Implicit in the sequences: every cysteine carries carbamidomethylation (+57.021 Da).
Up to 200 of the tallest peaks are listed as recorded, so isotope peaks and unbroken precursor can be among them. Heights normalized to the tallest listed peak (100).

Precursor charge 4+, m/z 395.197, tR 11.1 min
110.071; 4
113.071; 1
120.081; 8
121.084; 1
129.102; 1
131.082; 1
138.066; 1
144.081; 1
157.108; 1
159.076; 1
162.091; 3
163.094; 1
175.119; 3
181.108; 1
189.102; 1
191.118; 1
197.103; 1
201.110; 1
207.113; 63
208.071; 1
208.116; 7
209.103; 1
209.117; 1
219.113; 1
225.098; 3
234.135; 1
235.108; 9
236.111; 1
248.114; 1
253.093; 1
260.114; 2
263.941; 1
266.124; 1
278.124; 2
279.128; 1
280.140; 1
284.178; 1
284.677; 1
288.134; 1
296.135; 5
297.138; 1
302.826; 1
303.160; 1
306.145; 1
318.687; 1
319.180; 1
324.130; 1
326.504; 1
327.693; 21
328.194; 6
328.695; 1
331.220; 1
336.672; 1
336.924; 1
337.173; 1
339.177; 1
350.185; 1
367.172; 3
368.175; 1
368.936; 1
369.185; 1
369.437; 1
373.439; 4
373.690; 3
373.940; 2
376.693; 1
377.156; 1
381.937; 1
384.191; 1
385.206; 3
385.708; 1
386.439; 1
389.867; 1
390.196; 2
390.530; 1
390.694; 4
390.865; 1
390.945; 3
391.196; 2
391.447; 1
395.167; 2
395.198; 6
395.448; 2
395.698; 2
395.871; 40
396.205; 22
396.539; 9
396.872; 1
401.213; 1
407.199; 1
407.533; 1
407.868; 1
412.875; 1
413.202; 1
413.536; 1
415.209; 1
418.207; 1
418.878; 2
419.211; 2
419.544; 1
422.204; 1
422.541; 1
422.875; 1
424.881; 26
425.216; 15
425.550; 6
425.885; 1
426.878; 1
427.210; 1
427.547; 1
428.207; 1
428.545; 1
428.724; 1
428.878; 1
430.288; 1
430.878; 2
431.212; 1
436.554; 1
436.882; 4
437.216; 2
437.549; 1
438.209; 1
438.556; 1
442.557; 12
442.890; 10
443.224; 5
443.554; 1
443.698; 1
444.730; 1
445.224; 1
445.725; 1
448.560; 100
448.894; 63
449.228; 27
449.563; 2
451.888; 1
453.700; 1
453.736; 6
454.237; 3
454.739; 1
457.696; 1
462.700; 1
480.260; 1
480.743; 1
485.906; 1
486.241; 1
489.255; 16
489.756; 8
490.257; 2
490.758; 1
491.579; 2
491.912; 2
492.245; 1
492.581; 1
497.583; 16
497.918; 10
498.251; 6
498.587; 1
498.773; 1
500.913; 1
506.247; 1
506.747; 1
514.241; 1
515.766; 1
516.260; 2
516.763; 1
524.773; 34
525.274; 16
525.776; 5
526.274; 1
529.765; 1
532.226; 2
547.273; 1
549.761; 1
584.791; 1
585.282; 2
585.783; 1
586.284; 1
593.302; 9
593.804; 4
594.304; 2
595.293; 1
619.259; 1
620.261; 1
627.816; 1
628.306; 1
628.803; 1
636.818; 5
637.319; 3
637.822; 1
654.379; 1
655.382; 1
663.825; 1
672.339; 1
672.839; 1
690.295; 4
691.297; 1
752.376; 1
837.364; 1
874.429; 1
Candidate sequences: {"SFASHAAHDSHVRR": "high, 99%"}
Theoretical neutral mass: 1576.7607 Da
Explained intensity: 78%
Precursor neutral mass: 1576.759 Da
Labelled peaks:
mz,ion
448.56,y12³⁺
207.11,a2
448.89,y12³⁺ 13C
524.77,y9²⁺
449.23,y12³⁺ 13C2
424.88,y11³⁺
327.69,y5²⁺
525.27,y9²⁺ 13C
497.58,y13³⁺
489.26,y8²⁺
425.22,y11³⁺ 13C
497.92,y13³⁺ 13C
235.11,b2
593.30,y10²⁺
120.08,immonium F
489.76,y8²⁺ 13C
208.12,a2 13C
498.25,y13³⁺ 13C2
425.55,y11³⁺ 13C2
453.74,y7²⁺
395.20,precursor⁴⁺
328.19,y5²⁺ 13C
525.78,y9²⁺ 13C2
296.14,ASH internal
636.82,y11²⁺
593.80,y10²⁺ 13C
373.44,y13⁴⁺
390.69,precursor-H2O⁴⁺
110.07,immonium H
175.12,y1
373.69,y13⁴⁺ 13C
225.10,SH internal
390.95,precursor-H2O⁴⁺ 13C
637.32,y11²⁺ 13C
385.21,y6²⁺
367.17,ASHA internal
454.24,y7²⁺ 13C
449.56,y12³⁺ 13C3
278.12,ASH-H2O internal
490.26,y8²⁺ 13C2
373.94,y13⁴⁺ 13C2
391.20,precursor-H2O⁴⁺ 13C2
395.70,precursor⁴⁺ 13C2
395.45,precursor⁴⁺ 13C
516.26,y9-NH3²⁺
395.17,AAHD internal
594.30,y10²⁺ 13C2
209.10,HA internal
191.12,FA-CO internal
328.70,y5²⁺ 13C2
637.82,y11²⁺ 13C2
385.71,y6²⁺ 13C
302.83,y7³⁺
654.38,y5
306.15,b3
516.76,y9-NH3²⁺ 13C
219.11,FA internal
236.11,b2 13C
672.34,y12²⁺
159.08,AS internal
336.67,y12⁴⁺
131.08,AS-CO internal
498.59,y13³⁺ 13C3
284.18,y4²⁺
324.13,AHD internal
350.19,y9³⁺
297.14,ASH internal 13C
326.50,y8³⁺
515.77,y9-H2O²⁺
121.08,immonium F 13C
454.74,y7²⁺ 13C2
480.74,y8-NH3²⁺
425.89,y11³⁺ 13C3
627.82,y11-H2O²⁺
197.10,SH-CO internal
445.22,y7-NH3²⁺
430.29,y3
209.12,a2 13C2
319.18,y5-NH3²⁺
331.22,y2
391.45,precursor-H2O⁴⁺ 13C3
303.16,y7³⁺ 13C
368.18,ASHA internal 13C
376.69,y6-NH3²⁺
462.70,b9²⁺
253.09,HD internal
628.80,y11-NH3²⁺ 13C
288.13,b3-H2O
584.79,y10-NH3²⁺
655.38,y5 13C
337.17,y12⁴⁺ 13C2
318.69,y5-H2O²⁺
445.73,y7-NH3²⁺ 13C
336.92,y12⁴⁺ 13C
157.11,y1-H2O
444.73,y7-H2O²⁺
280.14,HAA internal
663.83,y12-NH3²⁺
526.27,y9²⁺ 13C3
490.76,y8²⁺ 13C3
672.84,y12²⁺ 13C
279.13,ASH-H2O internal 13C
181.11,HA-CO internal
752.38,y6-NH3
284.68,y4²⁺ 13C
628.31,y11-NH3²⁺
453.70,b9-H2O²⁺

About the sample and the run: Sample details: run type: standard. Precursors were fragmented using HCD. These are synthetic peptides, not a digest.